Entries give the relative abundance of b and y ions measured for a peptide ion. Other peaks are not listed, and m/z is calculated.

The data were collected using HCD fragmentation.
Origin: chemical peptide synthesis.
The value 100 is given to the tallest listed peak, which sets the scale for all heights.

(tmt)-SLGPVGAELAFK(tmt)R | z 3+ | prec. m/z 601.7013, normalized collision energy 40
175.119 <50%> [y1]
266.692 <2%> [y2++]
317.202 <54%> [b1]
340.226 <4%> [y3++]
375.745 <6%> [y4++]
430.286 <33%> [b2]
432.287 <47%> [y5++]
487.308 <100%> [b3]
496.808 <5%> [y6++]
532.327 <4%> [y7++]
560.837 <13%> [y8++]
584.361 <6%> [b4]
610.372 <5%> [y9++]
658.898 <39%> [y10++]
679.445 <11%> [y3]
683.429 <26%> [b5]
687.409 <66%> [y11++]
740.450 <47%> [b6]
743.951 <28%> [y12++]
750.482 <19%> [y4]
811.488 <28%> [b7]
814.992 <21%> [b12++]
863.566 <18%> [y5]
940.530 <45%> [b8]
992.609 <14%> [y6]
1053.614 <7%> [b9]
1063.646 <14%> [y7]
1120.668 <44%> [y8]
1124.651 <9%> [b10]
1219.736 <16%> [y9]
1271.720 <4%> [b11]
1316.789 <12%> [y10]
1373.810 <13%> [y11]

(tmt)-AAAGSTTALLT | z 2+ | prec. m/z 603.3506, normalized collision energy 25
233.150 <30%> [y2]
443.282 <3%> [b3]
500.303 <3%> [b4]
688.383 <6%> [b6]
789.430 <12%> [b7]
860.468 <100%> [b8]
973.552 <79%> [b9]

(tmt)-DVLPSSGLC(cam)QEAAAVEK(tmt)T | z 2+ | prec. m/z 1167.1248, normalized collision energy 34
345.197 <43%> [b1]
444.266 <76%> [b2]
477.323 <23%> [y2]
557.350 <100%> [b3]
606.366 <19%> [y3]
705.434 <13%> [y4]
741.434 <10%> [b5]
776.472 <17%> [y5]
828.466 <6%> [b6]
847.509 <11%> [y6]
885.488 <9%> [b7]
888.954 <14%> [y15++]
918.546 <12%> [y7]
998.572 <6%> [b8]
1047.588 <11%> [y8]
1107.596 <19%> [b17++]
1158.603 <25%> [b9]
1335.678 <8%> [y10]
1415.704 <6%> [b11]
1448.762 <7%> [y11]
1505.783 <9%> [y12]
1776.900 <25%> [y15]

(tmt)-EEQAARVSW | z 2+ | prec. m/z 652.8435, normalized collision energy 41
205.097 <26%> [y1]
292.129 <28%> [y2]
359.213 <34%> [b1]
457.748 <52%> [b6++]
488.255 <47%> [b2]
507.283 <6%> [b7++]
547.299 <6%> [y4]
550.799 <14%> [b8++]
616.314 <89%> [b3]
618.336 <9%> [y5]
687.351 <100%> [b4]
689.373 <13%> [y6]
758.388 <58%> [b5]
817.432 <29%> [y7]
914.489 <2%> [b6]
946.474 <40%> [y8]

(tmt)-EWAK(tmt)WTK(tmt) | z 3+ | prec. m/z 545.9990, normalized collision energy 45
359.213 <100%> [b1]
376.276 <56%> [y1]
477.323 <55%> [y2]
487.297 <14%> [b4++]
510.834 <6%> [y4++]
545.292 <44%> [b2]
546.352 <11%> [y5++]
580.337 <3%> [b5++]
616.329 <42%> [b3]
630.861 <3%> [b6++]
639.392 <13%> [y6++]
663.403 <58%> [y3]
973.587 <3%> [b4]
1020.661 <2%> [y4]
1091.698 <2%> [y5]

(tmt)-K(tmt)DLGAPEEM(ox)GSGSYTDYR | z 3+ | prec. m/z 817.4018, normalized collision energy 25
175.119 <4%> [y1]
227.108 <1%> [y3++]
294.218 <1%> [b1++]
338.182 <100%> [y2]
351.731 <28%> [b2++]
408.273 <8%> [b3++]
436.784 <5%> [b4++]
453.209 <2%> [y3]
472.302 <32%> [b5++]
520.829 <3%> [b6++]
554.257 <2%> [y4]
576.735 <1%> [y10++]
585.350 <14%> [b7++]
587.428 <1%> [b1]
649.871 <18%> [b8++]
702.455 <3%> [b2]
717.320 <2%> [y5]
723.389 <12%> [b9++]
751.900 <5%> [b10++]
754.304 <27%> [y13++]
795.416 <9%> [b11++]
804.352 <2%> [y6]
815.539 <2%> [b3]
823.927 <2%> [b12++]
861.374 <6%> [y7]
867.443 <3%> [b13++]
872.561 <3%> [b4]
943.598 <20%> [b5]
948.406 <3%> [y8]
948.974 <2%> [b14++]
999.498 <2%> [b15++]
1005.427 <9%> [y9]
1057.012 <76%> [b16++]
1138.543 <3%> [b17++]
1152.463 <4%> [y10]
1169.693 <2%> [b7]
1281.505 <3%> [y11]
1507.601 <5%> [y13]

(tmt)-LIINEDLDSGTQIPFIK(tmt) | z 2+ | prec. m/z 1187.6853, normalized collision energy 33
343.254 <33%> [b1]
376.276 <33%> [y1]
456.338 <34%> [b2]
489.360 <13%> [y2]
569.422 <20%> [b3]
636.428 <2%> [y3]
683.465 <9%> [b4]
733.481 <100%> [y4]
812.508 <9%> [b5]
846.565 <11%> [y5]
927.535 <24%> [b6]
974.624 <4%> [y6]
1040.619 <7%> [b7]
1075.671 <1%> [y7]
1132.693 <2%> [y8]
1155.646 <18%> [b8]
1219.725 <6%> [y9]
1242.678 <5%> [b9]
1299.699 <2%> [b10]
1334.752 <2%> [y10]
1400.747 <4%> [b11]
1447.836 <2%> [y11]
1528.806 <7%> [b12]
1641.890 <7%> [b13]

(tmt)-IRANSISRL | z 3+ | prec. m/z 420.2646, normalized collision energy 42
132.102 <10%> [y1]
250.181 <28%> [b2++]
285.700 <2%> [b3++]
288.203 <7%> [y2]
342.721 <13%> [b4++]
343.254 <50%> [b1]
375.235 <100%> [y3]
386.237 <50%> [b5++]
442.779 <13%> [b6++]
458.770 <12%> [y8++]
486.295 <23%> [b7++]
488.319 <19%> [y4]
570.393 <7%> [b3]
575.351 <21%> [y5]
684.435 <3%> [b4]
689.394 <9%> [y6]
760.431 <12%> [y7]
771.467 <6%> [b5]

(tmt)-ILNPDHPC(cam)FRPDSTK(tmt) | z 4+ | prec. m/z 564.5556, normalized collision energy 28
343.254 <2%> [b1]
376.276 <2%> [y1]
446.234 <23%> [y9+++]
456.338 <3%> [b2]
460.264 <28%> [b6++]
477.323 <2%> [y2]
491.921 <21%> [y10+++]
493.929 <2%> [b10+++]
540.306 <3%> [y7++]
562.614 <9%> [y12+++]
570.381 <18%> [b3]
593.633 <1%> [b13+++]
600.628 <1%> [y13+++]
620.321 <6%> [y8++]
638.323 <1%> [y14+++]
668.848 <100%> [y9++]
737.377 <10%> [y10++]
776.435 <2%> [y5]
782.461 <32%> [b5]
843.417 <1%> [y12++]
919.520 <4%> [b6]

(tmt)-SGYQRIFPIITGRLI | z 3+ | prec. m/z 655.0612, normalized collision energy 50
132.102 <11%> [y1]
245.186 <14%> [y2]
317.202 <24%> [b1]
374.224 <87%> [b2]
401.287 <7%> [y3]
411.227 <92%> [b5++]
458.309 <12%> [y4]
467.769 <28%> [b6++]
537.287 <100%> [b3]
541.303 <48%> [b7++]
559.356 <37%> [y5]
589.830 <44%> [b8++]
646.372 <20%> [b9++]
665.346 <50%> [b4]
672.440 <26%> [y6]
785.524 <9%> [y7]
882.577 <39%> [y8]
916.541 <12%> [b14++]
1029.646 <14%> [y9]

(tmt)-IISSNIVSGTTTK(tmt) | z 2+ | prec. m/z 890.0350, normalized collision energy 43
343.254 <100%> [b1]
376.276 <35%> [y1]
456.338 <40%> [b2]
477.323 <23%> [y2]
543.370 <21%> [b3]
578.371 <15%> [y3]
630.402 <17%> [b4]
679.419 <7%> [y4]
736.440 <14%> [y5]
744.445 <52%> [b5]
823.472 <24%> [y6]
857.529 <21%> [b6]
922.541 <12%> [y7]
956.598 <8%> [b7]
1035.625 <2%> [y8]
1043.630 <2%> [b8]
1100.651 <1%> [b9]
1149.668 <2%> [y9]
1201.699 <1%> [b10]
1236.700 <2%> [y10]
1323.732 <3%> [y11]
1436.816 <2%> [y12]

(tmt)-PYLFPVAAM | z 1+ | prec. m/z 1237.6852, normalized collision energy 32
488.254 <3%> [y5]
490.286 <43%> [b2]
603.370 <90%> [b3]
635.322 <4%> [y6]
750.439 <100%> [b4]
847.492 <5%> [b5]
946.560 <19%> [b6]
1017.597 <19%> [b7]
1088.634 <11%> [b8]

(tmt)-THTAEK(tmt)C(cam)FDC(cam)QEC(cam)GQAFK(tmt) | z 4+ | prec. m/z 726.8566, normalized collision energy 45
234.642 <13%> [b2++]
285.166 <15%> [b3++]
320.684 <5%> [b4++]
331.218 <25%> [b1]
376.226 <7%> [b6+++]
376.276 <100%> [y1]
385.206 <6%> [b5++]
429.569 <9%> [b7+++]
468.277 <28%> [b2]
478.592 <3%> [b8+++]
516.934 <8%> [b9+++]
523.344 <81%> [y2]
563.835 <20%> [b6++]
569.324 <9%> [b3]
570.278 <3%> [b10+++]
594.381 <57%> [y3]
640.362 <8%> [b4]
643.850 <12%> [b7++]
717.384 <9%> [b8++]
722.440 <6%> [y4]
769.404 <14%> [b5]
774.898 <47%> [b9++]
779.461 <16%> [y5]
854.913 <8%> [b10++]
918.942 <6%> [b11++]
939.492 <10%> [y6]
983.464 <4%> [b12++]

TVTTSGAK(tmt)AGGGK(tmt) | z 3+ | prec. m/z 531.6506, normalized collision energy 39
201.123 <34%> [b2]
302.171 <7%> [b3]
376.276 <6%> [y1]
433.297 <5%> [y2]
488.321 <28%> [y6++]
490.319 <15%> [y3]
523.840 <15%> [y7++]
547.340 <34%> [y4]
552.351 <47%> [y8++]
595.867 <74%> [y9++]
618.377 <28%> [y5]
646.390 <48%> [y10++]
696.914 <100%> [y11++]
746.448 <2%> [y12++]